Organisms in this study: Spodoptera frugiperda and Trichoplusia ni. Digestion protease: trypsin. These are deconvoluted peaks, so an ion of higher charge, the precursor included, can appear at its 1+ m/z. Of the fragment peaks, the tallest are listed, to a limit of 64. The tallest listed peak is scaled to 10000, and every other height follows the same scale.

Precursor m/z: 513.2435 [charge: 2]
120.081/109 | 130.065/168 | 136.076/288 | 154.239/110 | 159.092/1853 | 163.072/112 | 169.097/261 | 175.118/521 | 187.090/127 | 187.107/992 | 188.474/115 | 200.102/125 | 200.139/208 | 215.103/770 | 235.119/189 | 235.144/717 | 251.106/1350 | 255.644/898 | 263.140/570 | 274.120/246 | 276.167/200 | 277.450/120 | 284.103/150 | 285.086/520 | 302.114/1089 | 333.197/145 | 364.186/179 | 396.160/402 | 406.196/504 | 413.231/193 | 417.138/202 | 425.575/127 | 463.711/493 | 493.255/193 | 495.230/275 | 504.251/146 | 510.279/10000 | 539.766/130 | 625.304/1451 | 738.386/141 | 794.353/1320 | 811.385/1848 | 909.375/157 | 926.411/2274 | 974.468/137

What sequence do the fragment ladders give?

Neutral precursor mass: 1024.472 Da, from m/z 513.2435 at charge 2+.

y ladder (C-terminus first), start = water + proton (19.018):
y1 175.118: +156.100 = R
y2 276.167: +101.049 = T
y4 510.279: +234.112 = maybe A + Y, or F + S, or H + P; order not shown
y5 625.304: +115.025 = D
y6 811.385: +186.081 = W
y7 926.411: +115.026 = D
Difference between MH+ and the last y ion: 99.07 = V

Combined: VDWD[gap 234.112]TR. These steps give only the mass of each gap.

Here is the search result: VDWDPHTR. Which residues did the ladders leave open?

PH accounts for the 234.112 gap (calc. 234.112).
The whole peptide comes to 1024.473 Da, against 1024.472 measured.

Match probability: 99%
Peaks accounted for: {"imm. W": 159.09, "y(1)+": 175.12, "a(2)+": 187.11, "b(2)+": 215.10, "int(PH)": 235.12, "y(4)++": 255.64, "int(DW-CO)": 274.12, "y(2)+": 276.17, "int(DW)": 302.11, "y(6)++": 406.20, "int(DWD)": 417.14, "y(7)++": 463.71, "y(4)-NH3+": 493.26, "y(4)+": 510.28, "y(5)+": 625.30, "y(6)-NH3+": 794.35, "y(6)+": 811.39, "y(7)+": 926.41}